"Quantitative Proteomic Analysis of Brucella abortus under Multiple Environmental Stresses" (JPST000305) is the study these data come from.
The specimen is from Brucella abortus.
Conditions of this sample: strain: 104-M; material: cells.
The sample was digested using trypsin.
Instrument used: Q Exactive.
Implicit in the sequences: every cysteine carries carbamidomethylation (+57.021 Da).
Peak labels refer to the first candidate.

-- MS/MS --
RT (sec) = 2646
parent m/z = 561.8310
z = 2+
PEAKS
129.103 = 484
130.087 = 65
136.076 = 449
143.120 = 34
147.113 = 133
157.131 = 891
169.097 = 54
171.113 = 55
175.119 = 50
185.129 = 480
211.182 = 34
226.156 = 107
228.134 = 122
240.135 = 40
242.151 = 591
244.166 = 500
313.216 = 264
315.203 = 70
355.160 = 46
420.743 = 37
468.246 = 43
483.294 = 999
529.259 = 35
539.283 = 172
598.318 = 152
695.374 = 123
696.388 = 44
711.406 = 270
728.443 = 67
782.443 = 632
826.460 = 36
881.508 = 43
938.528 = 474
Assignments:
147.113 → y1
244.166 → y2
315.203 → y3
483.294 → y5
598.318 → y6
711.406 → y7
782.443 → y8
881.508 → y9
938.528 → y10
185.129 → b2
242.151 → b3
129.103 → y1-H2O
130.087 → y1-NH3
226.156 → y2-H2O
157.131 → a2
143.120 → internal LG-CO
169.097 → internal PA
171.113 → internal LG
228.134 → internal GVA
240.135 → internal PAA
355.160 → internal DPAA
Potential peptides:
1. ALGVALDPAAPK 99%
Formula: C51H87N13O15 | Monoisotopic mass: 1121.6445 Da | Precursor mass error: +2.7 ppm | Share of listed intensity explained: 82% | Observed mass: 1121.647 Da